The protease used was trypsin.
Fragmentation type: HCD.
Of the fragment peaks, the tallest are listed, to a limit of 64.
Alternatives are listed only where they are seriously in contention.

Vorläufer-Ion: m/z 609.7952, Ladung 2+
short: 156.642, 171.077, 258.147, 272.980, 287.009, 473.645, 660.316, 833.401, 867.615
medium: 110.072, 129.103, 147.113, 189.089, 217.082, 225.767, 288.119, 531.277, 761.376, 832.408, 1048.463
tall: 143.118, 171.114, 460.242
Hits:
1. AVSEATEAPSEK (0.99)
Molecular formula: C50H83N13O22
Monoisotopic mass: 1217.5776 Da
Intensity explained: 78%
Bonds covered: 8 of 11
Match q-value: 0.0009
Neutral mass: 1217.576 Da
Order not fixed by the main ion series: A1-V2, P9-E11
Marked peaks:
- 129.103: y1-H2O
- 143.118: a2
- 147.113: y1
- 171.114: b2
- 189.089: internal SE-CO
- 217.082: internal SE
- 258.147: b3
- 288.119: internal SEA
- 460.242: y4
- 531.277: y5
- 660.316: y6
- 761.376: y7
- 832.408: y8
- 1048.463: y10